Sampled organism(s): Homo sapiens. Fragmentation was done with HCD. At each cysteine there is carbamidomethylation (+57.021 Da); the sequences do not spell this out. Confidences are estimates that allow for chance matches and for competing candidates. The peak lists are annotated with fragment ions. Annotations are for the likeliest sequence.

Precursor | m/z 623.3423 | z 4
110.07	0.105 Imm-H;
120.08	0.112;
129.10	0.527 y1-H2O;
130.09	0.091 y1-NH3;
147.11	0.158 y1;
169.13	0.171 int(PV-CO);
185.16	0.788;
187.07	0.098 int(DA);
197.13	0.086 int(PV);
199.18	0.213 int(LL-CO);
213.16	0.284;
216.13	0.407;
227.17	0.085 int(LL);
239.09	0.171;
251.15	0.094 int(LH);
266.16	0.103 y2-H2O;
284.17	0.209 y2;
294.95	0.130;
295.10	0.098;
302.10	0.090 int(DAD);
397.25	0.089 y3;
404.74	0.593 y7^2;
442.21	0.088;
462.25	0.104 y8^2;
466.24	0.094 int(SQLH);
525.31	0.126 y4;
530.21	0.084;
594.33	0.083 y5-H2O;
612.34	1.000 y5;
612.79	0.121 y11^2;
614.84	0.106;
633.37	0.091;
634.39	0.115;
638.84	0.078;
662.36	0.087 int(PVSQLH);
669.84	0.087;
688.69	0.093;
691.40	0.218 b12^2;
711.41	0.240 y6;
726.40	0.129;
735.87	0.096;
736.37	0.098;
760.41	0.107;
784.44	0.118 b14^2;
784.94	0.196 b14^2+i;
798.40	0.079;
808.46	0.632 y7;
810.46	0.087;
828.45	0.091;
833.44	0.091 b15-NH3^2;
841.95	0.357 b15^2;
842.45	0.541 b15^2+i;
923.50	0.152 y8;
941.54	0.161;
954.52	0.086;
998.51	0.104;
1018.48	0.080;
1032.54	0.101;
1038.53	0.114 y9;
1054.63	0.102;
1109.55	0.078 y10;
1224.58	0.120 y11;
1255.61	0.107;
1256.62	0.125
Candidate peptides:
- IRKVDKQTALLDADDPVSQLHK | 90%
PTMs: none | Share of listed intensity explained: 63% | Source protein: Recombining binding protein suppressor of hairless (RBPJ, Q06330) | Residues: 264-285 | Taxon: Homo sapiens | Neutral mass: 2489.340 Da